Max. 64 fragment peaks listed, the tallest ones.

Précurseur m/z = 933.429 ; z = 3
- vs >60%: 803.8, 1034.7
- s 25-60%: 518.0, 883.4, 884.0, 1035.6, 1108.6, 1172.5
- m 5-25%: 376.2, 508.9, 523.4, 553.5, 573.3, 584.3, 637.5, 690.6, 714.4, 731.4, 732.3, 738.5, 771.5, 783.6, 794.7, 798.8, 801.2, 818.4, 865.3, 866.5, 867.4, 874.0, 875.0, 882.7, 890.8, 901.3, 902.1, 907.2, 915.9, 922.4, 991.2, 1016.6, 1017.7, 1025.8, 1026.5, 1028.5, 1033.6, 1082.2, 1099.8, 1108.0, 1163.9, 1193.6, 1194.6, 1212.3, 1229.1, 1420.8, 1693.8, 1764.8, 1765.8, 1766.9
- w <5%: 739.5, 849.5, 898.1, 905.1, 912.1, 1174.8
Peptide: NEVLQFSTNC(cam)PEC(cam)NAPAQTNM(ox)K(tmt) [very strong]
Theoretical neutral mass: 2797.2672 Da
Bonds covered: 14 of 21
Protein match: Zinc finger protein ZPR1 (ZPR1, O75312)
Location: 250-271
Species: Homo sapiens
Residues the ladder does not order: N1-L4, T8-N9, P11-E12, C13-N14, P16-A17
Peak assignments:
376.2	y1
518.0	y7^2
523.4	y2
553.5	y8^2
584.3	b5
637.5	y3
690.6	y10^2
714.4	b6-NH3
731.4	b6
738.5	y4
739.5	y4 M+1
803.8	y12^2
818.4	b7
849.5	y5-NH3
866.5	y5
867.4	y5 M+1
874.0	b15-H2O^2
922.4	b16-H2O^2
991.2	y15^2
1033.6	b9
1034.7	y7 or y16^2
1108.0	y17^2
1172.5	y18^2
1193.6	b10
1212.3	b21^2
1693.8	b14
1764.8	b15
1765.8	y13
1766.9	y13 M+1

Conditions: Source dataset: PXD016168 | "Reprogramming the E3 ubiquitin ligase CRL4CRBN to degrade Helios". Biological source: Homo sapiens. Recorded for this sample: run type: fraction series; strain: Jurkat; material: cells; health: T-cell acute lymphoblastic leukemia cell line; time: 4 hours; tmt channels: vehicle (DMSO) x3, ALV1 1 µM, ALV2 1 µM; fraction: 15. The proteins had been digested by trypsin. Instrument: Orbitrap Fusion Lumos; fragmentation: CID. Fragment m/z values are accurate only to about 0.5.